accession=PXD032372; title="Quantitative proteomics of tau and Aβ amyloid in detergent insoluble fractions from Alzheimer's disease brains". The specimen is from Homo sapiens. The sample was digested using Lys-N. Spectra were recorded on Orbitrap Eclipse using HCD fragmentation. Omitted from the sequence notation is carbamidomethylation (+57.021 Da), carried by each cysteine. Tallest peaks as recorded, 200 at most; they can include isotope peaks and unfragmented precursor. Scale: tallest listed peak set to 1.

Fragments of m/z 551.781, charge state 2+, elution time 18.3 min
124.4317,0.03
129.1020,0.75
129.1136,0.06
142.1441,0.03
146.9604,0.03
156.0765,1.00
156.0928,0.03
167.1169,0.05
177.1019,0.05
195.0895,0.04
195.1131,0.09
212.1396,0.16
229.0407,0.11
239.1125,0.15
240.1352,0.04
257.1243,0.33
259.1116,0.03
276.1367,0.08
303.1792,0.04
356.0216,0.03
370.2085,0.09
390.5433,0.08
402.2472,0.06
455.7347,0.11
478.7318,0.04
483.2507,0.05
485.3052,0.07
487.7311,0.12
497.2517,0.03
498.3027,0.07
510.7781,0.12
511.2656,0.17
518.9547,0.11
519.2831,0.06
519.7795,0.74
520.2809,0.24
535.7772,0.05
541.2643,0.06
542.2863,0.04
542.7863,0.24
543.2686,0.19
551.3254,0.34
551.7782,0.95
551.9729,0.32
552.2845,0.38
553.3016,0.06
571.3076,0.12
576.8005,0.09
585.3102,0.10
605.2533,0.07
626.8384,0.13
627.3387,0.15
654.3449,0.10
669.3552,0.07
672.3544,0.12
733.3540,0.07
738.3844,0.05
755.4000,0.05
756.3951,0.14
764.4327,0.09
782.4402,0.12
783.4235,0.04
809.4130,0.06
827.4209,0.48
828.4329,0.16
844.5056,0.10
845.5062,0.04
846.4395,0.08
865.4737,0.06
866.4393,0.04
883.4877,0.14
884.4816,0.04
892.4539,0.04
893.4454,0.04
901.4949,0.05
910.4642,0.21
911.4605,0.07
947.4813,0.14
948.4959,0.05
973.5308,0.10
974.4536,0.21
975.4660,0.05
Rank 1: KM(+15.99)AEEKLTH
Conf.: high
Lower-ranked matches: nothing close
Calculated mass: 1101.5488 Da | Backbone bonds with an ion: 8 of 8 | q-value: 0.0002 | Residues whose order the peaks leave open: none
What each peak is:
156.0765  y_1
212.1396  b_2-CH4SO
239.1125  y_2-H2O
257.1243  y_2
259.1116  b_2-NH3
276.1367  b_2
370.2085  y_3
455.7347  y_8-CH4SO^2
478.7318  y_8-H2O^2
487.7311  y_8^2
498.3027  y_4
519.7795  p-CH4SO^2
520.2809  p-CH4SO^2 M+1
541.2643  b_5-CH4SO
542.7863  p-H2O^2
543.2686  p-NH3^2
551.7782  p^2
552.2845  p^2 M+1
605.2533  b_5
627.3387  y_5
669.3552  b_6-CH4SO
733.3540  b_6
738.3844  y_6-H2O
756.3951  y_6
782.4402  b_7-CH4SO
809.4130  y_7-H2O
827.4209  y_7
846.4395  b_7
883.4877  b_8-CH4SO
910.4642  y_8-CH4SO
911.4605  y_8-CH4SO M+1
947.4813  b_8
974.4536  y_8